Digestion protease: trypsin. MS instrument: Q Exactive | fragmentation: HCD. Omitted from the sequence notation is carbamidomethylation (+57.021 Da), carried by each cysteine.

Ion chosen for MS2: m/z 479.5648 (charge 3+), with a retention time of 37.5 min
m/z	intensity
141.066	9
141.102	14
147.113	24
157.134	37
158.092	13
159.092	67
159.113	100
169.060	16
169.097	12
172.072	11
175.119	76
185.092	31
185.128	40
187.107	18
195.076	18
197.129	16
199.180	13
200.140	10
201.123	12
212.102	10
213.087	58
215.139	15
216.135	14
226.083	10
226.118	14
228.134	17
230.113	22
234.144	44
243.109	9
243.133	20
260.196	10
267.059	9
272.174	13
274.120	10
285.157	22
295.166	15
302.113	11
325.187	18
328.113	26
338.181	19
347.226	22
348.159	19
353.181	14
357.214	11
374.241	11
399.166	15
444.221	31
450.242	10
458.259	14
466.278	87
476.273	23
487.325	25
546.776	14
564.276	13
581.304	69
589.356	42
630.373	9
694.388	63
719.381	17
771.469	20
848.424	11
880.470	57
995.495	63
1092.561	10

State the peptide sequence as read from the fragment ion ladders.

Since the precursor at m/z 479.5648 has charge 3+, its neutral mass is 1435.673 Da.

Starting from water plus a proton (19.018), the y series reads from the C-terminus:
y1 175.119: +156.101 = R
y2 338.181: +163.062 = Y
y3 466.278: +128.097 = K
y4 581.304: +115.026 = D
y5 694.388: +113.084 = L/I
y6 880.470: +186.082 = W
y7 995.495: +115.025 = D
Mass difference, last y ion to MH+: 441.18 = a gap that this step does not resolve

Putting the steps together: (441.18 Da)DWLDKYR. This is not a full sequence. L is written for L/I.

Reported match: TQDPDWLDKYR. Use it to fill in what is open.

Gap 441.18 -> TQDP (441.186)
Total: 1435.673 Da calculated, 1435.673 Da from the precursor.

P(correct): 0.99
Annotated peaks:
- 466.278: y3
- 175.119: y1
- 581.304: y4
- 159.092: imm. W
- 694.388: y5
- 995.495: y7
- 213.087: b2-NH3
- 880.470: y6
- 328.113: b3-NH3
- 230.113: b2
- 338.181: y2
- 399.166: int(PDW)
- 546.776: y8^2
- 158.092: y1-NH3
- 564.276: y4-NH3
- 357.214: int(LDK)
- 302.113: int(DW)
- 212.102: b2-H2O
- 274.120: int(DW-CO)